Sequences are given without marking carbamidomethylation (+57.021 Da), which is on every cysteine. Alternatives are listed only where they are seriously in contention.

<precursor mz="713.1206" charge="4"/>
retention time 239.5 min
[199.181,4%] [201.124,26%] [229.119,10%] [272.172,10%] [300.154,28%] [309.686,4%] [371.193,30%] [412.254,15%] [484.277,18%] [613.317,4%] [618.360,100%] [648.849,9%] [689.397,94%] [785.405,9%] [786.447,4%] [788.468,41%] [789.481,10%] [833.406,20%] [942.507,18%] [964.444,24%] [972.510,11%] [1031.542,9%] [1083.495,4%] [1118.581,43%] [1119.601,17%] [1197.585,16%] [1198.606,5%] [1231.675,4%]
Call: VAEALEYGMVGINTGLISNEVAPFGGIK
How sure: 90%
Not ruled out: none
Modified residues: none; Formula: C128H205N31O40S; Mass error: -5.2 ppm; Intensity explained: 78%; Backbone bonds with an ion: 12 of 27; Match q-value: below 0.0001; Stretches of unproven order: V1-E3, Y7-G8, V10-L16, N19-E20, P23-K28
Fragment matches:
201.124  int. IS
229.119  int. EV
300.154  b3
309.686  y6++
371.193  b4
484.277  b5
613.317  b6
618.360  y6
689.397  y7
788.468  y8
833.406  b8
964.444  b9
1031.542  y10
1118.581  y11
1231.675  y12

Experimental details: The biological material was derived from Pseudomonas putida KT2440. Experimental condition: strain: PaW85 (KT2440 isogenic); material: whole cells; genotype: rluA deletion; medium: M9 glucose + casamino acids; time: mid-log phase. The protein sample was treated with trypsin for digestion. These spectra were measured on LTQ Orbitrap XL.